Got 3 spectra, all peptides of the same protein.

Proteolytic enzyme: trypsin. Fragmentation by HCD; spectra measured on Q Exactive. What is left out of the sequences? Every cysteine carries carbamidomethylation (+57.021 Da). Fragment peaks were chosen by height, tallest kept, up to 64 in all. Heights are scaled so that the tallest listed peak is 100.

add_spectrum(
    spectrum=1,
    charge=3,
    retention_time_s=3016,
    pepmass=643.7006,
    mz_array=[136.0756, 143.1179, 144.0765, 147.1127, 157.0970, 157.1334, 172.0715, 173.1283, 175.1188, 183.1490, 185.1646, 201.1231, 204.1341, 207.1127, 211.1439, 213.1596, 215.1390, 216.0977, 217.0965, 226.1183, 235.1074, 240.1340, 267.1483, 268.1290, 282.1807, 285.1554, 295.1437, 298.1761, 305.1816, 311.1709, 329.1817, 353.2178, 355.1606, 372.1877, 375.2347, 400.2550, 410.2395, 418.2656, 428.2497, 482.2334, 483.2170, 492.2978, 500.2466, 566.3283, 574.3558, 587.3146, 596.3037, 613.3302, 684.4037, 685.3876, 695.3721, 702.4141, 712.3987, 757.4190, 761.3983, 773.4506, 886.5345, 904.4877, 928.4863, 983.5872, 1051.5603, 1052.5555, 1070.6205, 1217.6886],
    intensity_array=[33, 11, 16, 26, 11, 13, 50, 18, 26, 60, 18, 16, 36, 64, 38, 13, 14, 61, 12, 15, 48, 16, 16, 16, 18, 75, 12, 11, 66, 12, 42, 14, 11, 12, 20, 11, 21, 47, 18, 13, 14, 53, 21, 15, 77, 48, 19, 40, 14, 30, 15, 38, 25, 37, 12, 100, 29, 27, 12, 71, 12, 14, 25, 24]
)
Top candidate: NGISQIVFSPLAQGVLTGK
Chance of being right: 99%
Not ruled out: none
Peak annotations:
147.1127,y1
204.1341,y2
305.1816,y3
418.2656,y4
574.3558,y6
702.4141,y7
773.4506,y8
886.5345,y9
983.5872,y10
492.2978,y10++
1070.6205,y11
1217.6886,y12
172.0715,b2
285.1554,b3
372.1877,b4
500.2466,b5
613.3302,b6
712.3987,b7
400.2550,y4-H2O
201.1231,y4-NH3++
684.4037,y7-H2O
685.3876,y7-NH3
267.1483,b3-H2O
268.1290,b3-NH3
355.1606,b4-NH3
482.2334,b5-H2O
483.2170,b5-NH3
596.3037,b6-NH3
695.3721,b7-NH3
928.4863,b9-H2O
144.0765,a2
157.0970,internal-GV
183.1490,internal-PL-CO
185.1646,internal-IV-CO
207.1127,internal-FS-CO
211.1439,internal-PL
213.1596,internal-IV
215.1390,internal-LT
216.0977,internal-SQ
217.0965,internal-FS-H2O
235.1074,internal-FS
282.1807,internal-PLA
298.1761,internal-SPL
311.1709,internal-ISQ-H2O
329.1817,internal-ISQ
410.2395,internal-PLAQ
428.2497,internal-SQIV
566.3283,internal-PLAQGV

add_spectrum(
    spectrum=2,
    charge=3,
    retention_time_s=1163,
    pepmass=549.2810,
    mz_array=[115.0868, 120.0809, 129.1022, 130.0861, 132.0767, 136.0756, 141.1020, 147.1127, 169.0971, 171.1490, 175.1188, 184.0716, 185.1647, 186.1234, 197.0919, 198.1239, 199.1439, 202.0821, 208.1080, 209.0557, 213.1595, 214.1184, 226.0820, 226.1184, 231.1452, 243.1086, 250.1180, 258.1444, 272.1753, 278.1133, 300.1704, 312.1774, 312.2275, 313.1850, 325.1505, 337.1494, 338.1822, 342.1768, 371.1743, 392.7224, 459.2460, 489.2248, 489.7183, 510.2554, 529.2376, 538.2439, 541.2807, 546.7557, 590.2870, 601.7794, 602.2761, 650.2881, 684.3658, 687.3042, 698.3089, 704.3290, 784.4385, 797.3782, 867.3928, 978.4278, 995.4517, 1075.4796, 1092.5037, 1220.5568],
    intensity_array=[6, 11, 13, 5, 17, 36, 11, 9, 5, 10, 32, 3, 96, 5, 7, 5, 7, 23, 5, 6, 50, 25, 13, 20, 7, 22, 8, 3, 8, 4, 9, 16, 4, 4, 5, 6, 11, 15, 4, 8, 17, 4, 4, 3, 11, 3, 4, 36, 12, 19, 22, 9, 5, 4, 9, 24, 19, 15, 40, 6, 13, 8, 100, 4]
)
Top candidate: IVVNQPQYNMFHR
Chance of being right: 99%
Not ruled out: none
Peak annotations:
175.1188,y1
312.1774,y2
459.2460,y3
590.2870,y4
704.3290,y5
867.3928,y6
995.4517,y7
1092.5037,y8
546.7557,y8++
1220.5568,y9
213.1595,b2
312.2275,b3
687.3042,y5-NH3
978.4278,y7-NH3
489.7183,y7-NH3++
1075.4796,y8-NH3
538.2439,y8-NH3++
602.2761,y9-NH3++
185.1647,a2
171.1490,internal-VV-CO
186.1234,internal-VN-CO
198.1239,internal-QP-CO
199.1439,internal-VV
214.1184,internal-VN
226.1184,internal-QP
243.1086,internal-NQ
250.1180,internal-YN-CO
278.1133,internal-YN
313.1850,internal-VVN
342.1768,internal-VNQ
120.0809,F immonium
136.0756,Y immonium

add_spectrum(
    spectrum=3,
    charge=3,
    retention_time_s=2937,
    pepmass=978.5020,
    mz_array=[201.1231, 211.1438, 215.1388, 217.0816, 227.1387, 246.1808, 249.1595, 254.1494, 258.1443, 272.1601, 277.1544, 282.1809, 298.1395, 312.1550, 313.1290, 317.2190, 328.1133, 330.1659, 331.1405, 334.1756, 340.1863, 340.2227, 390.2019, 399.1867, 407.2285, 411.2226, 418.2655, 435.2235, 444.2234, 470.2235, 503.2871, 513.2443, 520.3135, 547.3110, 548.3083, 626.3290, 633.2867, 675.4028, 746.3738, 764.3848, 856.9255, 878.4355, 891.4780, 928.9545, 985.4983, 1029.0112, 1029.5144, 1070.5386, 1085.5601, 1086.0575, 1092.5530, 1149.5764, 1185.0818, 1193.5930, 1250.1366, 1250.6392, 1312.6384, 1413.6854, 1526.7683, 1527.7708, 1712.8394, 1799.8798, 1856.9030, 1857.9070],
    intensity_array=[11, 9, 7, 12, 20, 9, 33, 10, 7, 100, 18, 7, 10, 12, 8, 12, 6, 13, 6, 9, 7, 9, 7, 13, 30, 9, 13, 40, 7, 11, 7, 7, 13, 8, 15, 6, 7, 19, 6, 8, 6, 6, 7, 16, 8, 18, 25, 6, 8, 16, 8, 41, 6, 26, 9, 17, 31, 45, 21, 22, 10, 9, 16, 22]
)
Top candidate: TGLYISEISLGSWLTYGNSTDKETAVK
Chance of being right: 99%
Not ruled out: none
Peak annotations:
246.1808,y2
317.2190,y3
418.2655,y4
547.3110,y5
675.4028,y6
891.4780,y8
1092.5530,y10
1149.5764,y11
1312.6384,y12
1413.6854,y13
1526.7683,y14
1712.8394,y15
856.9255,y15++
1799.8798,y16
1856.9030,y17
928.9545,y17++
985.4983,y18++
1029.0112,y19++
1085.5601,y20++
1193.5930,y22++
1250.1366,y23++
272.1601,b3
435.2235,b4
548.3083,b5
764.3848,b7
201.1231,y4-NH3++
254.1494,b3-H2O
746.3738,b7-H2O
1185.0818,b22-H2O++
407.2285,a4
520.3135,a5
215.1388,internal-LT
217.0816,internal-SE
249.1595,internal-LY-CO
258.1443,internal-KE
277.1544,internal-LY
312.1550,internal-ISE-H2O
313.1290,internal-GSW-H2O
330.1659,internal-ISE
331.1405,internal-GSW
334.1756,internal-GLY
444.2234,internal-LGSW
1029.5144,y19++ 13C
1086.0575,y20++ 13C
1250.6392,y23++ 13C
1527.7708,y14 13C
1857.9070,y17 13C

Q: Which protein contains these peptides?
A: Aldo/keto reductase (Cthe_0283, A3DC43, Acetivibrio thermocellus).

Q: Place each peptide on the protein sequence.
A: TGLYISEISLGSWLTYGNSTDKETAVK (9-35), IVVNQPQYNMFHR (173-185), NGISQIVFSPLAQGVLTGK (198-216).

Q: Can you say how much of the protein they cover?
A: They cover 59 of 315 residues (19%).